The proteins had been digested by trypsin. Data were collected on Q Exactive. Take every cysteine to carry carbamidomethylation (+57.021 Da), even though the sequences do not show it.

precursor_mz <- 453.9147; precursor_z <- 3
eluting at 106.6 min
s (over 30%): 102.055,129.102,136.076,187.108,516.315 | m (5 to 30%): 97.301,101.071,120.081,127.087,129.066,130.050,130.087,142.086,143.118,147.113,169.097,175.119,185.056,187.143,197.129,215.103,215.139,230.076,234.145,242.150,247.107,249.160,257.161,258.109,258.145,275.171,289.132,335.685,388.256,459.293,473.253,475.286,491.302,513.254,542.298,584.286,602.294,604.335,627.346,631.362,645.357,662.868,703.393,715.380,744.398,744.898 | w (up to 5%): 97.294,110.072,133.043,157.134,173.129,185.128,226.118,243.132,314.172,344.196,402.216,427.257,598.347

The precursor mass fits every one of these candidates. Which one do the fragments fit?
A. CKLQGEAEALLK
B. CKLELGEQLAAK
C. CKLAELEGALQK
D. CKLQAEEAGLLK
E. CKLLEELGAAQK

C fits best. Number of matched b and y ions: 4 for A, 3 for B, 11 for C, 4 for D and 4 for E.

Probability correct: 0.99
What each peak is:
101.071  Q immonium
102.055  E immonium
129.102  y1-H2O
130.087  y1-NH3
133.043  a1
147.113  y1
242.150  int. GAL
257.161  y2-H2O
258.109  int. EGA
258.145  y2-NH3
275.171  y2
289.132  b2
314.172  y6-H2O++
388.256  y3
402.216  b3
427.257  int. LAEL
459.293  y4
473.253  b4
516.315  y5
584.286  b5-H2O
602.294  b5
627.346  y6-H2O
645.357  y6
715.380  b6